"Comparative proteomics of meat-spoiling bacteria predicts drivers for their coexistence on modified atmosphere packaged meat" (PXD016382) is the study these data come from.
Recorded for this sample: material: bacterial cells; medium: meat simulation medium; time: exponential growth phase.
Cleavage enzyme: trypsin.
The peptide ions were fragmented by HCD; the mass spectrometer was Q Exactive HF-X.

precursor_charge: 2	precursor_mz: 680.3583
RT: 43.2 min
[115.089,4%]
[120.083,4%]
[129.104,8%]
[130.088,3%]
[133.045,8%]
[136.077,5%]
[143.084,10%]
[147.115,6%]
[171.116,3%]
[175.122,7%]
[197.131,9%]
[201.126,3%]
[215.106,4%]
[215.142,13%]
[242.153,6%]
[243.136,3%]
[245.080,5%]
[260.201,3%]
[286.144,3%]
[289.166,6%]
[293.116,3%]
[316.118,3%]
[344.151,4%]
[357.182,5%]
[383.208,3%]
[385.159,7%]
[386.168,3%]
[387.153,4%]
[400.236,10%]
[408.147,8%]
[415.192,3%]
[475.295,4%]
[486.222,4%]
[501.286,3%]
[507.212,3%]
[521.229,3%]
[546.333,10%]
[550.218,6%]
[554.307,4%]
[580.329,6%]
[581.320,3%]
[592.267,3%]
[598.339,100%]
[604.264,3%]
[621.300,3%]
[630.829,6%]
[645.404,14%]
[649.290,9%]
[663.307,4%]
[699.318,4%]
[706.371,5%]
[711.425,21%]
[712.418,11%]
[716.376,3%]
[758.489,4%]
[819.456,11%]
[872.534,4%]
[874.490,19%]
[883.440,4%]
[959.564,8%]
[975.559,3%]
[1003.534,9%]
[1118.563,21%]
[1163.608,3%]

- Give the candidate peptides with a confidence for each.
  1) AAVDEYIPTPQR	confident, 99%

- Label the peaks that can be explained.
  a2 at 115.089, imm Y at 136.077, b2 at 143.084, int AV at 171.116, y1 at 175.122, int VD at 215.106, b3 at 242.153, int DE at 245.080, int AVD at 286.144, int EY at 293.116, int VDE at 344.151, b4 at 357.182, y3-NH3 at 383.208, y3 at 400.236, int DEY at 408.147, b5 at 486.222, y4 at 501.286, int VDEY at 507.212, int DEYI at 521.229, y5-H2O at 580.329, y5 at 598.339, a6 at 621.300, b6 at 649.290, y6 at 711.425, y7 at 874.490, y8 at 1003.534, y9 at 1118.563